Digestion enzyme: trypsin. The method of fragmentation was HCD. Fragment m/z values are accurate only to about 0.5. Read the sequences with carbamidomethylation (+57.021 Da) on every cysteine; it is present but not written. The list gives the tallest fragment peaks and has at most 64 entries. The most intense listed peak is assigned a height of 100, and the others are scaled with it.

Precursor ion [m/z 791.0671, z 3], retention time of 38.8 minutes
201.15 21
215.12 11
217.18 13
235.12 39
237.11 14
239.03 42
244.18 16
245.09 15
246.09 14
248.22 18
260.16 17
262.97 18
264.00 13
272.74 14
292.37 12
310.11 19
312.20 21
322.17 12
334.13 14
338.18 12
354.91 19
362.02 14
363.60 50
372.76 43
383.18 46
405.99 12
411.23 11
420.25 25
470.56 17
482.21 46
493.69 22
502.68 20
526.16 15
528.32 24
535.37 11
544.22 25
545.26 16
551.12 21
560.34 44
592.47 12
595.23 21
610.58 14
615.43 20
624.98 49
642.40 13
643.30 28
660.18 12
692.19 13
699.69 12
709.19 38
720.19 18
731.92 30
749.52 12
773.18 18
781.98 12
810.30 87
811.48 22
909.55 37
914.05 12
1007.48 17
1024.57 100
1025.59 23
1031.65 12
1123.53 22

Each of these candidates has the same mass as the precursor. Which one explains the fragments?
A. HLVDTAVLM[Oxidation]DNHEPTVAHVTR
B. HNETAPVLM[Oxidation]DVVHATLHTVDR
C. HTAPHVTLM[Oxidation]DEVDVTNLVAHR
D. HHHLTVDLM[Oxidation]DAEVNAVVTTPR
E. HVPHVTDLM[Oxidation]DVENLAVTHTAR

C = HTAPHVTLM[Oxidation]DEVDVTNLVAHR. Count of matched b and y ions: 1 for A, 5 for B, 24 for C, 6 for D and 3 for E.

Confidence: 99%
Peak annotations: b2 239.03; b5^2+ 272.74; b3 310.11; y2 312.20; b6^2+ 322.17; b7^2+ 372.76; y3 383.18; y4 482.21; b9^2+ 502.68; b5-18 526.16; b5 544.22; b10^2+ 560.34; y5 595.23; b11^2+ 624.98; b6 643.30; y6 709.19; b13^2+ 731.92; y7 810.30; y7 isotope 811.48; y8 909.55; y9-17 1007.48; y9 1024.57; y9 isotope 1025.59; y18^2+ 1031.65; y10 1123.53